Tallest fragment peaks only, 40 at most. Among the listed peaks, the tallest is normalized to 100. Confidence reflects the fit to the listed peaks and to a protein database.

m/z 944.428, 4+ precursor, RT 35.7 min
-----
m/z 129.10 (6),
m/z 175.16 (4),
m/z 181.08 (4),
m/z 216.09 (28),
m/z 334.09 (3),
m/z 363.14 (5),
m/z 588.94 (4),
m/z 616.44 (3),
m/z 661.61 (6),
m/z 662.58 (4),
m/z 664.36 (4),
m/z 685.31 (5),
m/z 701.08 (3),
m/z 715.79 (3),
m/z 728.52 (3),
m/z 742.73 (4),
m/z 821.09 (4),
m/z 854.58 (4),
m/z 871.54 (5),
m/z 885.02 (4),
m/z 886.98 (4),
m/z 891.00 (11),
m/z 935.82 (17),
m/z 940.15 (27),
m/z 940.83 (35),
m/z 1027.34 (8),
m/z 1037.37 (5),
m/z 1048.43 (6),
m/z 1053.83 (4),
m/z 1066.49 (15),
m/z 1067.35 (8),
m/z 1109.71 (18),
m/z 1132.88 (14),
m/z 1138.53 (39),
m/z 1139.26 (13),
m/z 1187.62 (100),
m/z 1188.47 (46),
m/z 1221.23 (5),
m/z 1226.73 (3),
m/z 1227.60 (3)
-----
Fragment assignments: {"y30+++": 1187.62, "y29+++": 1138.53, "b2": 216.09, "parent-H2O++++": 940.15, "y27+++": 1066.49, "y17++": 1027.34, "y9": 1048.43, "y26+++": 1037.37, "y14++": 871.54, "b3": 363.14, "y17+++": 685.31, "y13++": 821.09, "y1": 175.16, "y10++": 588.94, "y5": 616.44, "b21++": 1226.73}
Leading candidate: SQFSESESRSPLEEESHSTWMFKDSTEEKSPR (fairly high, 90%)
Cleavages seen: 12 of 31
Precursor neutral mass: 3773.683 Da
Residues whose order the peaks leave open: S1-Q2, S4-E5, E7-E15, S16-S18, W20-M21, D24-E27, E28-P31

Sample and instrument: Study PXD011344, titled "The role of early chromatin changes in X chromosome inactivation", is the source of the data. Sample species: Mus musculus. Experimental condition: strain: TX1072 female embryonic stem cell line or derived clone; material: embryonic stem cell nuclear extract; extract: anti-FLAG immunoprecipitation, on-bead digest. The protease used was trypsin. MS instrument: Orbitrap Fusion | fragmentation: HCD. MS2 resolution: low (0.5 m/z tolerance).